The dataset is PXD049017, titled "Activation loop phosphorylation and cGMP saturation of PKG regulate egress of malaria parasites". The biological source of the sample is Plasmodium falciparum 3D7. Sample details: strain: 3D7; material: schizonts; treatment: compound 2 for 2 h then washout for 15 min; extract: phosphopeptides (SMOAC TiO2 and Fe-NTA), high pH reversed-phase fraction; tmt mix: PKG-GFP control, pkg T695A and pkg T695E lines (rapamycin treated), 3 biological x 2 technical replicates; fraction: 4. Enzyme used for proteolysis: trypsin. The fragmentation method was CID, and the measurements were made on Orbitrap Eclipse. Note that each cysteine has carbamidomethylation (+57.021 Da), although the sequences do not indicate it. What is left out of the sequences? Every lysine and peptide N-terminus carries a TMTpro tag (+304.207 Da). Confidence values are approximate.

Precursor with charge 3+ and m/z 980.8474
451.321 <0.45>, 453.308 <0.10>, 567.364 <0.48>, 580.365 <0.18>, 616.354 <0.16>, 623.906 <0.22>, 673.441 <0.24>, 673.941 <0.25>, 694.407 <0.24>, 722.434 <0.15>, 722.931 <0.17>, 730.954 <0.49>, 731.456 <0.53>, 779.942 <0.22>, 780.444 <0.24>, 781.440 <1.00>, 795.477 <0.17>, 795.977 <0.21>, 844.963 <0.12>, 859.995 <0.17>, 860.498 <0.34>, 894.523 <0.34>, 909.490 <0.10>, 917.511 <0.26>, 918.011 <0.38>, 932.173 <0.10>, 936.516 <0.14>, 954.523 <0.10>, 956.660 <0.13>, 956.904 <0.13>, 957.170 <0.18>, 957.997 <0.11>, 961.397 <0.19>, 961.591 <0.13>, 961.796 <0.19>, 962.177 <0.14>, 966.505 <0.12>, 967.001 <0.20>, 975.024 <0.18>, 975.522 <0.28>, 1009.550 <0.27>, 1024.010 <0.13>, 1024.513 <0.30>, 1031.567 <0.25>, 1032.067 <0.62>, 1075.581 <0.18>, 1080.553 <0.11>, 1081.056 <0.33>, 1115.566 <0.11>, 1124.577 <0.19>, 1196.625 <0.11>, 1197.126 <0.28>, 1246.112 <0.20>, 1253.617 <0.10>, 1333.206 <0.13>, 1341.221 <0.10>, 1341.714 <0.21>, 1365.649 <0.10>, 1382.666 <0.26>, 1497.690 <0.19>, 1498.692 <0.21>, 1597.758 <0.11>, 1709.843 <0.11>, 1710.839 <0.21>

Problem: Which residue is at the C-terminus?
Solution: Lysine, K.

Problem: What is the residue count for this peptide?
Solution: 17 residues in total.

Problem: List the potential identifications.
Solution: KVS[Phospho]IDLVDEEDDISNEK
Confidence: secure

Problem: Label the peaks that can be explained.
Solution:
451.321	y1
453.308	b3-H3PO4++
567.364	b5-H3PO4++
580.365	y2
616.354	b5++
623.906	b6-H3PO4++
673.441	b7-H3PO4++
673.941	b7-H3PO4++ 13C
694.407	y3
722.434	b7++
722.931	b7++ 13C
730.954	b8-H3PO4++
731.456	b8-H3PO4++ 13C
779.942	b8++
780.444	b8++ 13C
781.440	y4
795.477	b9-H3PO4++
795.977	b9-H3PO4++ 13C
859.995	b10-H3PO4++
860.498	b10-H3PO4++ 13C
894.523	y5
917.511	b11-H3PO4++
918.011	b11-H3PO4++ 13C
966.505	b11++
967.001	b11++ 13C
975.024	b12-H3PO4++
975.522	b12-H3PO4++ 13C
1009.550	y6
1024.010	b12++
1024.513	b12++ 13C
1031.567	b13-H3PO4++
1080.553	b13++
1115.566	b14-NH3++
1124.577	y7
1196.625	b16-H3PO4++
1197.126	b16-H3PO4++ 13C
1253.617	y8
1365.649	y9-NH3
1382.666	y9
1497.690	y10
1498.692	y10 13C
1709.843	y12
1710.839	y12 13C

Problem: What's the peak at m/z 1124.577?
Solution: The signal at m/z 1124.577 corresponds to y7, namely the last 7 residues (DDISNEK), charge 1+.

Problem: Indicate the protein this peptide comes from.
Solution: Uncharacterized protein (PF3D7_0817600, Q8IB11), residues 178 to 194.